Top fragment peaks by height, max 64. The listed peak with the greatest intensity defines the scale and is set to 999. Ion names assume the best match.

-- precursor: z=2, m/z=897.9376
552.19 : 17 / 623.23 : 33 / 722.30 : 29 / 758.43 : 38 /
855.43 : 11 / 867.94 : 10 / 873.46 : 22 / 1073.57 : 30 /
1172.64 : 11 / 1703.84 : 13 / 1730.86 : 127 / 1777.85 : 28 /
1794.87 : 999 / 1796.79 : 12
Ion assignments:
y6	758.43
y7 +D	873.46
y9 +SI	1073.57
y10 +V	1172.64
b5	552.19
b6 +A	623.23
b7 +V	722.30
precursor	1794.87
Putative IDs:
1. M[Oxidation]TSSEAVSIDLNRPMK [85%]
2. MTSSESVSIDLNRPMK [5%]
Modifications: oxidation on M1
Monoisotopic mass: 1793.8652 Da
Precursor error: -2.5 ppm
Matched intensity: 85%
Bond coverage: 5 of 15
Protein: Fumarate hydratase class I (Amuc_2144, B2UPS4)
Protein positions: 352-367
Organism: Akkermansia muciniphila
Order not shown by the fragments: M1-E5, S8-I9, L11-K16

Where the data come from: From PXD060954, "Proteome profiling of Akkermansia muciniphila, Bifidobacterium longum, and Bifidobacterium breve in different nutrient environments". Sample species: Akkermansia muciniphila ATCC BAA-835. Sample conditions: strain: ATCC BAA-835; treatment: monoculture; medium: BHI base medium; material: cell pellet; time: 24 h. Proteolysis: trypsin. The measurements were made on timsTOF Pro.